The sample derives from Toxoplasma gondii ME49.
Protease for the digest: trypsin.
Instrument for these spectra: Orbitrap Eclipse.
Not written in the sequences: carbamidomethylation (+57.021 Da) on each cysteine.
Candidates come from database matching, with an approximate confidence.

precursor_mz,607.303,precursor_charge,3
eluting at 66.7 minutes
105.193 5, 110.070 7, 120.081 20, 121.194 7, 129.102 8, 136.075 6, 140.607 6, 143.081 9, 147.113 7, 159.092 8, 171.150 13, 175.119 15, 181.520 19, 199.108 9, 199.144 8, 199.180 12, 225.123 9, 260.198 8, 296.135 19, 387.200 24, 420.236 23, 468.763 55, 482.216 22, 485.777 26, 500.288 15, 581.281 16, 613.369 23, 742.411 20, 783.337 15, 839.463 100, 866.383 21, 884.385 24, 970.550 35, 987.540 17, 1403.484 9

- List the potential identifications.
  {"ASHWVSDTPPELLPDR": "99%"}

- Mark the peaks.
  110.070 imm. H; 159.092 imm. W; 175.119 y1; 199.108 internal TP; 296.135 b3; 387.200 y3; 420.236 y7++; 468.763 y8++; 482.216 b4; 500.288 y4; 581.281 b5; 613.369 y5; 742.411 y6; 783.337 b7; 839.463 y7; 866.383 b8-H2O; 884.385 b8

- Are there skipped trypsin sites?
  No missed cleavages.